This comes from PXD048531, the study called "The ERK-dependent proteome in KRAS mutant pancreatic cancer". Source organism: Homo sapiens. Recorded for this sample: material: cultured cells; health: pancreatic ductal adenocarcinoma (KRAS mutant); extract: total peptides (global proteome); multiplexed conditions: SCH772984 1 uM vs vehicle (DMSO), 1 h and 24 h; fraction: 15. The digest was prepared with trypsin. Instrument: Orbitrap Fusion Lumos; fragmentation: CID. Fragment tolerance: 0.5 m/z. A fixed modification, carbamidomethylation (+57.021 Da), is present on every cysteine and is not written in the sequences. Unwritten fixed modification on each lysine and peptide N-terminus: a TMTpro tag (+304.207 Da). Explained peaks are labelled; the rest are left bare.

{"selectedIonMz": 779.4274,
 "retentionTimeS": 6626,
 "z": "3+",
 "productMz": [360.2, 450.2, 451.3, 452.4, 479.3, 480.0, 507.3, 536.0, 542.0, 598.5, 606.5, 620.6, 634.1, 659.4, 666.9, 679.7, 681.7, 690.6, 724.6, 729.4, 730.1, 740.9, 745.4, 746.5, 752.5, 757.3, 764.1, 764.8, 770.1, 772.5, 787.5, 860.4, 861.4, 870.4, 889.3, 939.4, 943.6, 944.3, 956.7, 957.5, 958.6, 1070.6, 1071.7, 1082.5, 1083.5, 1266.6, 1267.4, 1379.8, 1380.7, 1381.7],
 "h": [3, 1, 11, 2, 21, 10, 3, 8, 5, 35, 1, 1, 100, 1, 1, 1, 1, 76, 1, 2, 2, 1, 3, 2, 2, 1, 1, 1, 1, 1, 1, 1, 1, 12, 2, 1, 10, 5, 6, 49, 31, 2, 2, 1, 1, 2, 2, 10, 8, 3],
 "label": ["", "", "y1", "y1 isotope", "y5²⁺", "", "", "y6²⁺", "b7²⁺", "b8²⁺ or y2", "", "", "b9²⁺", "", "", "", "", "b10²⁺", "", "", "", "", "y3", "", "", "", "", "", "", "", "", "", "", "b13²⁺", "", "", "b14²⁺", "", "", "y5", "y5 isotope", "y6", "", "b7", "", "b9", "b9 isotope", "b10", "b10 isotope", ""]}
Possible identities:
1. TSITDMELALPDFFK (99%)
Elemental formula: C95[13C]14H172N18[15N]4O31S
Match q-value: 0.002
Neutral mass: 2335.260 Da
Order not shown by the fragments: T1-E7, L8-A9, P11-D12